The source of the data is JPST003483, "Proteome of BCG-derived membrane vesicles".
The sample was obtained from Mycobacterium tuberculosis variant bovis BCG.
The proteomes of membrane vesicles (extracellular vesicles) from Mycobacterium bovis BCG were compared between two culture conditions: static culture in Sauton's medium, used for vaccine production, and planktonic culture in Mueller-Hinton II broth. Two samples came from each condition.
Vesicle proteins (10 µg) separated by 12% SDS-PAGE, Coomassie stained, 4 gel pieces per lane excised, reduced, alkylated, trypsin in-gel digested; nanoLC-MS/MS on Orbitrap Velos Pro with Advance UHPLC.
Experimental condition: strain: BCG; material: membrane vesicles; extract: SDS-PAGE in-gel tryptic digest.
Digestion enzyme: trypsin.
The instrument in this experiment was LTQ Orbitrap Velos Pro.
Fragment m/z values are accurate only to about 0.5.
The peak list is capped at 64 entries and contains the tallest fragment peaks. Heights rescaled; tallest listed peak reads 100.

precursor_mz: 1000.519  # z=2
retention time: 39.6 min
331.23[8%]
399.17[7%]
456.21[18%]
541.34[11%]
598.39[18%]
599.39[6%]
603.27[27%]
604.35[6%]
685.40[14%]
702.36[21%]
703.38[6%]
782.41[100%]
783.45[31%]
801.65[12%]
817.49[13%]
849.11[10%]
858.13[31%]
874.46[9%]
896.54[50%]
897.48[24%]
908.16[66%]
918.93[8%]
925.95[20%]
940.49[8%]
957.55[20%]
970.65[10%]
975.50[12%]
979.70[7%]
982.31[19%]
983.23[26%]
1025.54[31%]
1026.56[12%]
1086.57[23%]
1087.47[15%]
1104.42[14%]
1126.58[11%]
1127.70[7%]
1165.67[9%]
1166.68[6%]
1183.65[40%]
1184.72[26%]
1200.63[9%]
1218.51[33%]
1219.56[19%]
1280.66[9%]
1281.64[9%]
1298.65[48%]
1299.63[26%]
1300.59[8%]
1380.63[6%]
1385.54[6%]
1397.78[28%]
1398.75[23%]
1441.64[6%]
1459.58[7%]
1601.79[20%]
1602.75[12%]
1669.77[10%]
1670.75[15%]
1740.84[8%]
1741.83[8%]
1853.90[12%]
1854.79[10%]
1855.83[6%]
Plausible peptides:
1. [+57.0215]-DLLGFVDGTENPSGPIAIK (moderate)
Observed mass: 1999.023 Da
Peaks accounted for:
mz,ion
782.41,y8
896.54,y9
1298.65,y13
1183.65,y12
1218.51,b11
858.13,y17++
783.45,y8 isotope
1025.54,y10
1397.78,y14
603.27,b5
1299.63,y13 isotope
1184.72,y12 isotope
897.48,y9 isotope
1086.57,b10-H2O
1398.75,y14 isotope
702.36,b6
1601.79,y16
1219.56,b11 isotope
598.39,y6
456.21,b4
1087.47,b10-H2O isotope
1104.42,b10
685.40,y7
817.49,b7
1602.75,y16 isotope
801.65,y16++
1026.56,y10 isotope
1853.90,b18
975.50,b9
1126.58,y11
541.34,y5
849.11,y17-H2O++
1669.77,b16
1854.79,b18 isotope
874.46,b8
1280.66,y13-H2O
1165.67,y12-H2O
1200.63,b11-H2O
1741.83,b17 isotope
331.23,y3
1740.84,b17
1459.58,b14
399.17,b3
1127.70,y11 isotope
1385.54,b13-NH3
703.38,b6 isotope
1380.63,y14-NH3
604.35,b5 isotope
1441.64,b14-H2O
599.39,y6 isotope